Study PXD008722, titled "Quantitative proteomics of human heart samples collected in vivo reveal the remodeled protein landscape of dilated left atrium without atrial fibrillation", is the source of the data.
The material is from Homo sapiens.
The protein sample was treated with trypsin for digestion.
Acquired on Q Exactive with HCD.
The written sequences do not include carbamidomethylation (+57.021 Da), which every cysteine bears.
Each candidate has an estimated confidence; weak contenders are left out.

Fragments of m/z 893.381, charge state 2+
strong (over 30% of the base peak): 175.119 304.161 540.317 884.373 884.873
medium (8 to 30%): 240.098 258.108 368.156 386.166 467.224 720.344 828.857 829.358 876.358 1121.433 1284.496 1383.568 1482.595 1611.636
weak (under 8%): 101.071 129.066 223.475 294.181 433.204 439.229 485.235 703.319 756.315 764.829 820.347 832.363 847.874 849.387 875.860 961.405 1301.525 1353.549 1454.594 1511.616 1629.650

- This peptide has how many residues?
  It contains 13 residues.

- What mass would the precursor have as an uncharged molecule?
  It is 1784.747 Da, since (m/z − 1.00728) × 2 gives that value.

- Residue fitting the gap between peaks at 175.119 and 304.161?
  Measured gap 129.042 versus residue mass 129.043: a match to glutamate (E).

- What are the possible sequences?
  EQQVYCEEMREER
Conf.: near certain, 99%
Could also be: n/a

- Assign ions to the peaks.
  imm. Q (101.07), y(1) (175.12), b(2)-H2O (240.10), b(2) (258.11), y(2) (304.16), b(3)-H2O (368.16), b(3) (386.17), y(3) (433.20), b(4)-H2O (467.22), b(4) (485.24), y(5)-NH3 (703.32), y(5) (720.34), y(11)-NH3²⁺ (756.32), y(11)²⁺ (764.83), y(12)-NH3²⁺ (820.35), y(12)²⁺ (828.86), y(12)²⁺+i (829.36), y(6)-NH3 (832.36), y(6) (849.39), p-H2O²⁺ (884.37), p-NH3²⁺ (884.87), y(7)-NH3 (961.41), y(8)-NH3 (1121.43), y(9)-NH3 (1284.50), y(9) (1301.53), b(10) (1353.55), y(10)-NH3 (1383.57), a(11) (1454.59), b(11) (1482.60), y(11)-NH3 (1511.62), b(12) (1611.64)

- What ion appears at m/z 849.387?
  m/z 849.387 corresponds to y(6), i.e. the last 6 residues (EMREER), charge 1+.

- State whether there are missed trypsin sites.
  The count is 1, after R10.

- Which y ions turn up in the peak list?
  y1, y2, y3, y5, y6, y9, y11 and y12.